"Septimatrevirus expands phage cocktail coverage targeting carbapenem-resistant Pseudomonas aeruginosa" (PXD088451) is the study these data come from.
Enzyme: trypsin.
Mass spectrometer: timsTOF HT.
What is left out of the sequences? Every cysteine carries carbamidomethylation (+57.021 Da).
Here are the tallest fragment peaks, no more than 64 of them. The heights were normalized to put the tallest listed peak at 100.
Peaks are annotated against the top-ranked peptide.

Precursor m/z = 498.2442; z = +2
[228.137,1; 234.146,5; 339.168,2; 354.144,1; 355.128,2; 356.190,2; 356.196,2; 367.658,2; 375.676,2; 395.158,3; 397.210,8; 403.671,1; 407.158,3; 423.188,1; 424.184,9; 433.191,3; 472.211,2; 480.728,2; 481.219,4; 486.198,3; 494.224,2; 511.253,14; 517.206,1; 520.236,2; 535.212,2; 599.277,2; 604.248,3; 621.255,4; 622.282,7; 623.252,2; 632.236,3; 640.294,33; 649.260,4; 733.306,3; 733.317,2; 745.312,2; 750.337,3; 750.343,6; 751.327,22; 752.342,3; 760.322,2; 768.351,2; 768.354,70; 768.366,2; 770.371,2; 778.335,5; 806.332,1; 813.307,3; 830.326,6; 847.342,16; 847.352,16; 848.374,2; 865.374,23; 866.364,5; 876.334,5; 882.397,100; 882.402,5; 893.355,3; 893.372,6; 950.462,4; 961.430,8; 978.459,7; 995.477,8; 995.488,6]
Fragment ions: 234.146 y2; 397.210 y3; 511.253 y4; 640.294 y5; 768.354 y6; 882.397 y7; 228.137 b2; 356.196 b3; 599.277 b5; 494.224 y4-NH3; 622.282 y5-H2O; 750.343 y6-H2O; 751.327 y6-NH3; 375.676 y6-H2O^2; 865.374 y7-NH3; 433.191 y7-NH3^2; 339.168 b3-NH3; 745.312 b6-NH3; 995.477 prec; 407.158 int. ENY; 486.198 int. NQEN; 535.212 int. QENY
Sequence: INQENYSK
Assignment confidence: 99%
Modified residues: none; Molecular formula: C42H66N12O16; Theoretical neutral mass: 994.4720 Da; Precursor error: +1.9 ppm; Matched intensity: 66%; Bond coverage: 6 of 7; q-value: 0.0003; Precursor neutral mass: 994.474 Da